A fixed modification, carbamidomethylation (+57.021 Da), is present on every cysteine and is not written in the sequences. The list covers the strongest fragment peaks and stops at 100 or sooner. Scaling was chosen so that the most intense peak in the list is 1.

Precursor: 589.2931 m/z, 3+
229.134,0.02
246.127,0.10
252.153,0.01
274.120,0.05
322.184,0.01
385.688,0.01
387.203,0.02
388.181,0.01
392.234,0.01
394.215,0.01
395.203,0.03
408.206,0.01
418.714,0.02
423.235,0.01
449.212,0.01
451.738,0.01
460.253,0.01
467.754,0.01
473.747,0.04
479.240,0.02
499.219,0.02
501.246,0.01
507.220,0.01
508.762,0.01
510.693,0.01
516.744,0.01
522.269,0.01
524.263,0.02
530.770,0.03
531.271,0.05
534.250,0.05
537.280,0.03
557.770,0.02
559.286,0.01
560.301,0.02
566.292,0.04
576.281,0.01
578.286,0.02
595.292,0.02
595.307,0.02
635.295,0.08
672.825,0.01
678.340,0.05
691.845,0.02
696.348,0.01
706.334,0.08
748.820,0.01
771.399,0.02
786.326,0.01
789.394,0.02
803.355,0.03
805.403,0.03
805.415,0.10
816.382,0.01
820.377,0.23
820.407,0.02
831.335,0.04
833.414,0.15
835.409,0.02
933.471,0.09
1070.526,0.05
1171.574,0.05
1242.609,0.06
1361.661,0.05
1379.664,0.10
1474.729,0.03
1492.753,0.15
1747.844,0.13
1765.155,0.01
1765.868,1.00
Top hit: CLIHATHINATETER
Match confidence: 0.99
Mods: only the fixed ones
Formula: C73H120N24O25S
Calculated mass: 1764.8577 Da
Matched intensity: 79%
Cleavages seen: 11 of 14
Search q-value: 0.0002
Protein match: N-formimino-L-glutamate deiminase (CCNA_01012, A0A0H3C6Y1)
Measured neutral mass: 1764.857 Da
Cleavage: one end was not made by the enzyme
Order not shown by the fragments: C1-L2, T13-R15
Peak annotations:
m/z 246.127: a2
m/z 274.120: b2
m/z 322.184: int IHA
m/z 387.203: b3
m/z 388.181: y3-NH3
m/z 408.206: b7-H2O++
m/z 423.235: int IHAT
m/z 473.747: b8++
m/z 524.263: b4
m/z 530.770: b9++
m/z 534.250: y4
m/z 557.770: b10-NH3++
m/z 566.292: b10++
m/z 595.307: b5
m/z 635.295: y5
m/z 672.825: b12-NH3++
m/z 678.340: b6-H2O
m/z 696.348: b6
m/z 706.334: y6
m/z 803.355: y7-NH3
m/z 805.415: a7
m/z 820.377: y7
m/z 833.414: b7
m/z 933.471: y8
m/z 1070.526: y9
m/z 1171.574: y10
m/z 1242.609: y11
m/z 1361.661: b12
m/z 1379.664: y12
m/z 1474.729: y13-H2O
m/z 1492.753: y13
m/z 1765.868: parent

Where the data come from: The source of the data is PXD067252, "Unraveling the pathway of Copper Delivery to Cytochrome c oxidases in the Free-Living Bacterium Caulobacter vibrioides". The sample was prepared from Caulobacter vibrioides NA1000. The protease used was trypsin. Mass spectrometer: timsTOF Pro.